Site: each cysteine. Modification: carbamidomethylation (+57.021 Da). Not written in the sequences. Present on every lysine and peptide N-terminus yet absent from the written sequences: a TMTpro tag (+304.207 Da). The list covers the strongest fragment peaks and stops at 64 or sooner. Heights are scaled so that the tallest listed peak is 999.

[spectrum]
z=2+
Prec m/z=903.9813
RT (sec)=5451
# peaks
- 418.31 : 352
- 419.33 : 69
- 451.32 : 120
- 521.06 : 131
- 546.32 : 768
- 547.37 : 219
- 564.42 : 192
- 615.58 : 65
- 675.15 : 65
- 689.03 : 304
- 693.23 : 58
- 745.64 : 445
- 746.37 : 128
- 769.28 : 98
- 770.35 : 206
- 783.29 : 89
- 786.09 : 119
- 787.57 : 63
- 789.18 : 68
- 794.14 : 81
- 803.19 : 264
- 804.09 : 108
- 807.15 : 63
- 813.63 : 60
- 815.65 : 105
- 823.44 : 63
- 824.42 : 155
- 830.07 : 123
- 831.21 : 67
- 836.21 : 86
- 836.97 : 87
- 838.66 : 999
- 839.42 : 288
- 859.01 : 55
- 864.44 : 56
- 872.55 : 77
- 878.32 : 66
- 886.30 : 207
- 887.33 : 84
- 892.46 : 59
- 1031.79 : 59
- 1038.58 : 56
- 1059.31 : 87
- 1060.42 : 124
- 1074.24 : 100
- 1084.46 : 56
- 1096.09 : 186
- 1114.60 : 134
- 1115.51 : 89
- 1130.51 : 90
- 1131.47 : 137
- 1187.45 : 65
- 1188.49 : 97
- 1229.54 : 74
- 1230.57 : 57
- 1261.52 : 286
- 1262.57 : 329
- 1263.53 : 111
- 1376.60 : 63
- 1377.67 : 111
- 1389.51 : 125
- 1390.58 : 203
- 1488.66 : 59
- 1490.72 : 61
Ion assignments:
* 418.31 = b1
* 419.33 = b1+i
* 546.32 = b2
* 547.37 = b2+i
* 693.23 = y6
* 746.37 = y7-H2O
* 770.35 = b5-NH3
* 787.57 = b5
* 892.46 = y8
* 1114.60 = b8
* 1115.51 = b8+i
* 1229.54 = b9
* 1230.57 = b9+i
* 1261.52 = y12
* 1376.60 = b10
* 1389.51 = y13
Putative peptide: IQPGSQQADFLDAL
Probability: 0.99
Modifications: only the fixed ones | Formula: C74[13C]7H128N18[15N]2O26 | Theoretical neutral mass: 1805.9484 Da | Mass error: -0.2 ppm | Matched intensity: 29% | Bonds covered: 7 of 13 | Neutral mass: 1805.948 Da | Termini: one end was not made by the enzyme

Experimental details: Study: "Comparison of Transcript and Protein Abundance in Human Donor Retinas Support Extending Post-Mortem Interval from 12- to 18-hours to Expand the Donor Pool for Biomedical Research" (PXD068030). Taxon: Homo sapiens. Sample conditions: material: retina (macular punch inferior to fovea); mixed in multiplex: post-mortem interval 12 h and 18 h, 7 donors; fraction: high pH fraction 21% acetonitrile. The peptides result from digestion with trypsin. These are CID spectra acquired on Orbitrap Eclipse. The fragment scans are low resolution (about ±0.5 m/z).